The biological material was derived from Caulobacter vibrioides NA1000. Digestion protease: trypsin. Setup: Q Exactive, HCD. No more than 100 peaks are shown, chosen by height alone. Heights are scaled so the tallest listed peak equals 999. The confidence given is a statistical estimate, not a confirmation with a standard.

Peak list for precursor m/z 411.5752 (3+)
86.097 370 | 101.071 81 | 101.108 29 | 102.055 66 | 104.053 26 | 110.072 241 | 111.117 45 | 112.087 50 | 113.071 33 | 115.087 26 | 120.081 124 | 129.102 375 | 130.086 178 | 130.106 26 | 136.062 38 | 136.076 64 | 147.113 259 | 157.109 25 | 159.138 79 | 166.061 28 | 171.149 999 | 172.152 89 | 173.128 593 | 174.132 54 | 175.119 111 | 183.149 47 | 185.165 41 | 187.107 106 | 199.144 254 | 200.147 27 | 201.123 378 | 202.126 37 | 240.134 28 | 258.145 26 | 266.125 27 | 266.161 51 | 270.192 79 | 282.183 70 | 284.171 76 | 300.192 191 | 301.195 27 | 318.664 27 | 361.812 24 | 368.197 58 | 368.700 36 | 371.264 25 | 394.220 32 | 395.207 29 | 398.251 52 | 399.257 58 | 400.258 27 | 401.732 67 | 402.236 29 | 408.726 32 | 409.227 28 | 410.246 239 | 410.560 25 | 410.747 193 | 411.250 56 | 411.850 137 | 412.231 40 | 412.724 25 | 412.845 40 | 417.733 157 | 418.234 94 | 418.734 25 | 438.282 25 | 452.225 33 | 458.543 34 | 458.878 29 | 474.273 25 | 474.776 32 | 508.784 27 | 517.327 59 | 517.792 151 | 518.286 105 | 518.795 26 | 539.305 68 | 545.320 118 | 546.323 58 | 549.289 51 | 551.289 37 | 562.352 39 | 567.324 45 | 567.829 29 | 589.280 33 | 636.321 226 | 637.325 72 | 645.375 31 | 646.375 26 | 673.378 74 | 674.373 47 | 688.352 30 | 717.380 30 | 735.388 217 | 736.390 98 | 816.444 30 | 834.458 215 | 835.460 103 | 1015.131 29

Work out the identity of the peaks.
147.113,y1
284.171,y2
549.289,y4
636.321,y5
318.664,y5^2
735.388,y6
368.197,y6^2
834.458,y7
417.733,y7^2
474.273,y8^2
517.792,y9^2
567.324,y10^2
199.144,b2
399.257,b4
129.102,y1-H2O
130.086,y1-NH3
266.161,y2-H2O
394.220,y3-H2O
395.207,y3-NH3
717.380,y6-H2O
816.444,y7-H2O
408.726,y7-H2O^2
508.784,y9-H2O^2
171.149,a2
371.264,a4
173.128,int. SI-CO
187.107,int. VS
201.123,int. SI
266.125,int. HQ
282.183,int. VSI-H2O
300.192,int. VSI
452.225,int. VSHQ
86.097,L/I immonium
101.071,Q immonium
101.108,K immonium
110.072,H immonium
130.106,y1-H2O iso1
172.152,a2 iso1
174.132,int. SI-CO iso1
200.147,b2 iso1
202.126,int. SI iso1
301.195,int. VSI iso1
368.700,y6^2 iso1
400.258,b4 iso1
409.227,y7-H2O^2 iso1
418.234,y7^2 iso1
418.734,y7^2 iso2
567.829,y10^2 iso1
637.325,y5 iso1
736.390,y6 iso1
835.460,y7 iso1

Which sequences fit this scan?
1. VVSIVVSHQHK: 99%